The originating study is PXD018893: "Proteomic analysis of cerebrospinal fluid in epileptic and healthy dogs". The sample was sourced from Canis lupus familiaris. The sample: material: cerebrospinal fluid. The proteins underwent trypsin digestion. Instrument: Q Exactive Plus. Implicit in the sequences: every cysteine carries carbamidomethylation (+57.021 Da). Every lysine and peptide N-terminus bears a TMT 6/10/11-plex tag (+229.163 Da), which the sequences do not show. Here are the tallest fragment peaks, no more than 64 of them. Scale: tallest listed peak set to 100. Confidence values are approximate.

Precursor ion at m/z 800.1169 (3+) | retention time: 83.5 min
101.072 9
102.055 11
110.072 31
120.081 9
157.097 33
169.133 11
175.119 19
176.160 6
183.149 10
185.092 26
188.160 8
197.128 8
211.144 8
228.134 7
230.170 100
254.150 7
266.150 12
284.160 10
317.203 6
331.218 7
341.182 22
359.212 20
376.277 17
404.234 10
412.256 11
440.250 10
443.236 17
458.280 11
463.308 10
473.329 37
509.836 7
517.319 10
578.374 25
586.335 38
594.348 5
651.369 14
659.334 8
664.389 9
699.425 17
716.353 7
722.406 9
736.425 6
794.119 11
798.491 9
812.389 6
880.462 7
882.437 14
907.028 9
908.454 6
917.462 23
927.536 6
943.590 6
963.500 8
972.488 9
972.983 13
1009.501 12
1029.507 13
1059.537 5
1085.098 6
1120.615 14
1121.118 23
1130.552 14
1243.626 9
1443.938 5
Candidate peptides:
  SSIFSEEIEETSKPK - confident, 99%
Elemental formula: C98[13C]12H179N20[15N]3O35
Calculated monoisotopic mass: 2397.3248 Da
Share of listed intensity explained: 29%
Bonds covered: 9 of 14
Neutral mass: 2397.329 Da
Order not shown by the fragments: S5-E6, I8-E10, T11-K13
Assignments:
102.055: immonium E
120.081: immonium F
230.170: whole tag
317.203: b1
376.277: y1
404.234: b2
473.329: y2
509.836: y5^2
517.319: b3
664.389: b4
794.119: precursor-H2O^3
880.462: b6
963.500: b13^2
1009.501: b7